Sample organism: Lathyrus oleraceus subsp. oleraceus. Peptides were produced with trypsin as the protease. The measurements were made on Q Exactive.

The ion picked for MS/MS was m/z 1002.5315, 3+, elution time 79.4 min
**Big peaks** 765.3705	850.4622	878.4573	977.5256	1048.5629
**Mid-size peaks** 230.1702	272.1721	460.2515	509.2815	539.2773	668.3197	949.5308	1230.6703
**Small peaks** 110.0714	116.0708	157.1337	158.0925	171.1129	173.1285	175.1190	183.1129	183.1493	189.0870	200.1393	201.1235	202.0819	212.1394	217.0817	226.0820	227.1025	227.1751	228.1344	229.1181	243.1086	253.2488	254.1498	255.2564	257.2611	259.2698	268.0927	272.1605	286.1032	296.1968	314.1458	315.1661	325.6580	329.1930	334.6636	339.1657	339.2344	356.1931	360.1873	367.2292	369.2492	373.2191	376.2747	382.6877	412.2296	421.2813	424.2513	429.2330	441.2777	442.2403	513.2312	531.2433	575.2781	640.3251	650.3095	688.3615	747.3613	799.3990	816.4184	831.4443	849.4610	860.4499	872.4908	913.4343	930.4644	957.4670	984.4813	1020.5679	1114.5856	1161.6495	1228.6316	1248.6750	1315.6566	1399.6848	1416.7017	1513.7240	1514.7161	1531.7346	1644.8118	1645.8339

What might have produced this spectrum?
1. [+229.1629]-HGDEPLVAISLLDTSNIANQLDSTPR: near certain

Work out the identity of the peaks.
y1 at 175.1190; y2 at 272.1721; y3 at 373.2191; y4 at 460.2515; y5 at 575.2781; y6 at 688.3615; y7 at 816.4184; y8 at 930.4644; y10 at 1114.5856; y11 at 1228.6316; y12 at 1315.6566; y13 at 1416.7017; y14 at 1531.7346; y15 at 1644.8118; b1 at 367.2292; b2 at 424.2513; b3 at 539.2773; b4 at 668.3197; b4²⁺ at 334.6636; b5 at 765.3705; b6 at 878.4573; b7 at 977.5256; b8 at 1048.5629; b9 at 1161.6495; b10 at 1248.6750; y1-NH3 at 158.0925; y3-NH3 at 356.1931; y4-H2O at 442.2403; y7-NH3 at 799.3990; y8-NH3 at 913.4343; y9-NH3 at 984.4813; y13-NH3 at 1399.6848; y14-H2O at 1513.7240; y14-NH3 at 1514.7161; b4-H2O at 650.3095; b4-H2O²⁺ at 325.6580; b5-H2O at 747.3613; b6-H2O at 860.4499; b10-H2O at 1230.6703; a1 at 339.2344; a4 at 640.3251; a6 at 850.4622; a7 at 949.5308; a8 at 1020.5679; internal-VA at 171.1129; internal-IS-CO at 173.1285; internal-IS-H2O at 183.1129; internal-TS at 189.0870; internal-NI-CO at 200.1393; internal-IS at 201.1235; internal-SN at 202.0819; internal-DT at 217.0817; internal-EP at 227.1025; internal-LL at 227.1751; internal-NI at 228.1344; internal-LD at 229.1181; internal-NQ at 243.1086; internal-AIS-H2O at 254.1498; internal-AIS at 272.1605; internal-ANQ at 314.1458; internal-SNI at 315.1661; internal-SLLD at 429.2330; imm(H) at 110.0714; whole tag at 230.1702

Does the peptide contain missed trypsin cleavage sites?
None.

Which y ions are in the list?
y1, y2, y3, y4, y5, y6, y7, y8, y10, y11, y12, y13, y14 and y15.